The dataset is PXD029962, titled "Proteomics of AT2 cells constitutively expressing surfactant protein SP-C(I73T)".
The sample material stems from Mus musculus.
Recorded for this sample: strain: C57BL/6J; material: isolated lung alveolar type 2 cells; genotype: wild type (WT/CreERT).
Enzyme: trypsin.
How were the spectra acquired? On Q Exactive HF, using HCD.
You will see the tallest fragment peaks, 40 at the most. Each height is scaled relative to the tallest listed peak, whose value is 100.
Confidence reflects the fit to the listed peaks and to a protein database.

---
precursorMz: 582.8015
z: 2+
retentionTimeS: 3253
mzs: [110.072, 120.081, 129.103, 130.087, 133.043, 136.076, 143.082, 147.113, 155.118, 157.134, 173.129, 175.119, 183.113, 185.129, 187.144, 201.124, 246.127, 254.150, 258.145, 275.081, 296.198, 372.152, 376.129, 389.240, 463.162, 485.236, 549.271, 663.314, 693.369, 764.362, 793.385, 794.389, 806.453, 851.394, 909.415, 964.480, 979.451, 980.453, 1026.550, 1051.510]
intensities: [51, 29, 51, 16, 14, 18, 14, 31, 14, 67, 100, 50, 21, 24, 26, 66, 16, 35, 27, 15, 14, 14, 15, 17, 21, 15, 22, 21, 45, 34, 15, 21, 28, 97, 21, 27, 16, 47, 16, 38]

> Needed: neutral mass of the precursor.
1163.588 Da, found by subtracting 1.00728 from the m/z and multiplying the difference by 2.

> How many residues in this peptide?
The peptide has 10 residues.

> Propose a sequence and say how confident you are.
1. LSLSTNC(+57.02)IEK [near certain]

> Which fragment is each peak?
173.129 [a2], 851.394 [y7], 201.124 [b2], 129.103 [y1-18], 1051.510 [y9], 764.362 [y6], 147.113 [y1], 964.480 [y8], 258.145 [y2-18], 549.271 [y4], 183.113 [b2-18], 663.314 [y5], 463.162 [internal STNC(+57.02)], 389.240 [y3], 130.087 [y1-17], 376.129 [internal TNC(+57.02)], 275.081 [internal NC(+57.02)], 296.198 [b3-18], 133.043 [C(cam) immonium]